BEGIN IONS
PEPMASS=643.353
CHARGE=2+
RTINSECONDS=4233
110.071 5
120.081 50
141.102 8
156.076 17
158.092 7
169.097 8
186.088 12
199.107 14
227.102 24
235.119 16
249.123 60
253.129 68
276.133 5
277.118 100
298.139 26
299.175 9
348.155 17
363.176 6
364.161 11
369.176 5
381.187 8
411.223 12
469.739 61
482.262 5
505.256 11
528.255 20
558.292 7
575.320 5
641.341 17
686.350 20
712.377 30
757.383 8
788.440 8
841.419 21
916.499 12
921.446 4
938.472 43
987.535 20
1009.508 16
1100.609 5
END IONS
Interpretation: NALAQTLNWVR [90%]
Mods: none; Matched intensity: 9%; Precursor neutral mass: 1284.691 Da
Fragment annotation: 158.09 a2, 186.09 b2, 299.18 b3, 788.44 y6, 916.50 y7, 987.54 y8, 1100.61 y9

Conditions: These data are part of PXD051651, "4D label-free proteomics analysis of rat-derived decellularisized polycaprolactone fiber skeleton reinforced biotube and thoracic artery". Material from Rattus norvegicus was analysed. Sample details: material: decellularized polycaprolactone fiber reinforced biotube. Protease used: trypsin. Spectra were recorded on Orbitrap Fusion using HCD fragmentation.